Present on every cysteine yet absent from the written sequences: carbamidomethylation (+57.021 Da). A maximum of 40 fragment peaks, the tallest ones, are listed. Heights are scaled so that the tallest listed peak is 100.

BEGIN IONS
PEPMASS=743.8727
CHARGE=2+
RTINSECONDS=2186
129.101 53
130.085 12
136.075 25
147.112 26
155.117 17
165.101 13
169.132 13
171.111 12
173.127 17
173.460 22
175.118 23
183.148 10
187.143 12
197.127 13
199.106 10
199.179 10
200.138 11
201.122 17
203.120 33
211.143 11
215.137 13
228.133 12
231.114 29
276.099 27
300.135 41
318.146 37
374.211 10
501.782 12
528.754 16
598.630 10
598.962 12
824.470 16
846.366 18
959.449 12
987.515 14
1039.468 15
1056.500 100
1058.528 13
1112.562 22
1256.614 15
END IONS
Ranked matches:
1. VMSLPLNENDQAR [0.99]
Modifications: none
Molecular formula: C61H103N19O22S
Theoretical neutral mass: 1485.7246 Da
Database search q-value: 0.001
Measured neutral mass: 1485.731 Da
Residues whose order the peaks leave open: V1-M2, N7-D10, Q11-A12
Peaks accounted for:
mz,ion
175.12,y1 +R
374.21,y3 +QA
846.37,y7
959.45,y8 +L
1056.50,y9 +P
528.75,y9++
1256.61,y11 +SL
231.11,b2 +VM
318.15,b3 +S
1039.47,y9-NH3
300.14,b3-H2O
203.12,a2
173.13,SL-CO internal
183.15,LP-CO internal
200.14,LN-CO internal
201.12,SL internal
211.14,LP internal
228.13,LN internal

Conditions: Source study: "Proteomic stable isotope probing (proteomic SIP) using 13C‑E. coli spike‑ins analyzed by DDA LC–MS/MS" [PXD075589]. Recorded for this sample: organism: mouse gut microbiome with Escherichia coli spike-in; material: feces peptides spiked with E. coli peptides; treatment: 13C-labeled E. coli peptide spike-in; dose: 50 atom% 13C. The digest was prepared with trypsin. How were the spectra acquired? On Orbitrap Fusion, using HCD.